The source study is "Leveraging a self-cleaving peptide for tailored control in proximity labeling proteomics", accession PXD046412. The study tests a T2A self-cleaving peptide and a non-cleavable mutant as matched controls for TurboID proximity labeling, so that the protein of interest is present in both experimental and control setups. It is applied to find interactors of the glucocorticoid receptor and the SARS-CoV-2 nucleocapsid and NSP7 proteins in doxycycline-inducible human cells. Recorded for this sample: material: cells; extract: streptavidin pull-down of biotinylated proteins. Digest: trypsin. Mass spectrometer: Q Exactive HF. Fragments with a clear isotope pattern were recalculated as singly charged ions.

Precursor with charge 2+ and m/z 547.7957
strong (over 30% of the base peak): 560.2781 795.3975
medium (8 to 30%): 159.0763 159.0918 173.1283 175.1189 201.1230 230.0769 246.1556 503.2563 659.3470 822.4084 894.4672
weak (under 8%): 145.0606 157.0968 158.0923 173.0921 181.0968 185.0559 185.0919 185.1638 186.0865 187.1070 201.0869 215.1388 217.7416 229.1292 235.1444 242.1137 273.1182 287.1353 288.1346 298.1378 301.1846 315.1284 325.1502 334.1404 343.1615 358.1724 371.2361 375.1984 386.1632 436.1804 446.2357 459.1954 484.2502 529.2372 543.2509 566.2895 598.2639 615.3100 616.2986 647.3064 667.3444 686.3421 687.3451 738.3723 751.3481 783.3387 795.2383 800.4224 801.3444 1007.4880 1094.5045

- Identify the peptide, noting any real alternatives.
  SLVGATYVER
How sure: firm, 99%

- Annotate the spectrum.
  175.1189 y1+, 566.2895 y4+, 667.3444 y5+, 738.3723 y6+, 795.3975 y7+, 894.4672 y8+, 201.1230 b2+, 158.0923 y1-NH3+, 287.1353 y2-NH3+, 173.1283 a2+

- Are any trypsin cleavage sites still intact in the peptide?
  None.

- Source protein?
  Threonine synthase-like 1 (THNSL1, Q8IYQ7), residues 282 to 291.